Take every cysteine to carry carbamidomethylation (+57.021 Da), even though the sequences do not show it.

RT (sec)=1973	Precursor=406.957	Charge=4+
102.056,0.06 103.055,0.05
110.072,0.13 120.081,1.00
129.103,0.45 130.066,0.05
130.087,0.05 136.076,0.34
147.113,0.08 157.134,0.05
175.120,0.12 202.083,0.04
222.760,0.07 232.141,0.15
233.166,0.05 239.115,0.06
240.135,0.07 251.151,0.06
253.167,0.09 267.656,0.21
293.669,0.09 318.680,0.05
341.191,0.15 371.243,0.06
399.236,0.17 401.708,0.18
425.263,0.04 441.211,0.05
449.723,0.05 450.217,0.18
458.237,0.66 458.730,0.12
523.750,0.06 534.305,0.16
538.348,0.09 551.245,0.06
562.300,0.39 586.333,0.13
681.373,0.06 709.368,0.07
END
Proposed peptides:
* LREYFNSEKPEGR (99%)
Formula: C71H109N21O23; Monoisotopic mass: 1623.8005 Da; Bonds covered: 8 of 12
Peak identities: 102.056 is immonium E | 120.081 is immonium F | 136.076 is immonium Y | 175.120 is y1+ | 202.083 is internal-NS | 232.141 is y2+ | 253.167 is b2-NH3+ | 293.669 is y5++ | 371.243 is a3+ | 399.236 is b3+ | 401.708 is y7++ | 441.211 is y4-NH3+ | 449.723 is y8-H2O++ | 450.217 is y8-NH3++ | 458.237 is y4+ | 458.730 is y8++ | 523.750 is y9-NH3++ | 534.305 is a4+ | 562.300 is b4+ | 586.333 is y5+ | 681.373 is a5+ | 709.368 is b5+

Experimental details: Organism: Homo sapiens. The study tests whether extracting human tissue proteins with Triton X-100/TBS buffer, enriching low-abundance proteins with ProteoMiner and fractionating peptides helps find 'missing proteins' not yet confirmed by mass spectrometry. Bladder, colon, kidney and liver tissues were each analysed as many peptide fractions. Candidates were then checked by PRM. Sample conditions: material: bladder tissue; method: LC-MS/MS, Q Exactive HF. The protease here was trypsin. Precursors were fragmented using HCD.